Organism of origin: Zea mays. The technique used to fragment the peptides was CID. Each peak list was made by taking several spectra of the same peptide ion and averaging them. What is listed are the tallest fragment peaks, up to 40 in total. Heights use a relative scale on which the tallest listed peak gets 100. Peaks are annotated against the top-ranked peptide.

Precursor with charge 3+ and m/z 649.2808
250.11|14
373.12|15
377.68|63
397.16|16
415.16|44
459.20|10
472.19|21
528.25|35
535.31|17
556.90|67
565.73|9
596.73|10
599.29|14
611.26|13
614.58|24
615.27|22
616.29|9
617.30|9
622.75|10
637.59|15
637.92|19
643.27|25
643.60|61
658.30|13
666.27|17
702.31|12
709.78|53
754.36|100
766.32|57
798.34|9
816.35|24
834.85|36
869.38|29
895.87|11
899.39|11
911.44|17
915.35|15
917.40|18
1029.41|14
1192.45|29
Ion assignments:
754.36,y(7)
556.90,y(15)+++
377.68,y(7)++
643.60,precursor-NH3+++
766.32,y(14)++
709.78,y(13)++
415.16,b(3)
834.85,y(15)++
528.25,b(4)
869.38,y(8)
1192.45,b(10)
643.27,precursor-H2O+++
816.35,b(7)
472.19,y(4)
917.40,b(8)
666.27,y(12)++
397.16,b(3)-H2O
373.12,y(3)
599.29,int(PGKVC[Carbamidomethyl]G)
250.11,a(2)
1029.41,y(9)
611.26,y(16)+++
702.31,b(6)
899.39,b(8)-H2O
895.87,b(16)++
596.73,b(10)++
459.20,b(8)++
622.75,y(11)++
565.73,y(10)++
798.34,b(7)-H2O
Putative peptide: NYHLSSNTC[Carbamidomethyl]DPGKVC[Carbamidomethyl]GH (prob. 99%)
Mods: carbamidomethylation on C9 and carbamidomethylation on C15
Elemental formula: C79H120N26O28S2
Matched intensity: 84%
Order not shown by the fragments: P11-K13, C15-G16